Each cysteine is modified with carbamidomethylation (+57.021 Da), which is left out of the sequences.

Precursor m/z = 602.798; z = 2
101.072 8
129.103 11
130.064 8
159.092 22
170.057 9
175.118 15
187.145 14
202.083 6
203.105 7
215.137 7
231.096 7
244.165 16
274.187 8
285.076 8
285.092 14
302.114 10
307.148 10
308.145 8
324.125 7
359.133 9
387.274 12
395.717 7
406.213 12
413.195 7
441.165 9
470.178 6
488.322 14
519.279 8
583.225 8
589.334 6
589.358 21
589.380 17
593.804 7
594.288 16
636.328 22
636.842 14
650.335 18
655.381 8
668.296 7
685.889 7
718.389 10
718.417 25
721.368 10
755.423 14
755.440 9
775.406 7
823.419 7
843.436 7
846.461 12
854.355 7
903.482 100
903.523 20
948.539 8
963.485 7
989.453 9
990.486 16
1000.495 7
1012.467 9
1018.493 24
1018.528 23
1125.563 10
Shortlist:
1. WDGQETTLVR (very high)
Mods: none | Theoretical neutral mass: 1203.5884 Da | Bond coverage: 9 of 9 | Neutral mass: 1203.581 Da | Order not shown by the fragments: none
Peak assignments: 101.07: Imm-Q | 159.09: Imm-W | 175.12: y1 | 187.15: int(TL-CO) | 215.14: int(TL) | 231.10: int(ET) | 274.19: y2 | 302.11: b2 | 359.13: b3 | 387.27: y3 | 488.32: y4 | 589.36: y5 | 593.80: parent-H2O++ | 594.29: parent-NH3++ | 718.42: y6 | 846.46: y7 | 903.48: y8 | 1000.50: y9-H2O | 1012.47: b9-H2O | 1018.53: y9

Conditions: The sample material stems from Homo sapiens. The sample: material: induced pluripotent stem cells; strain: 32R1-P32. The digest was prepared with trypsin. Instrument | TripleTOF 5600.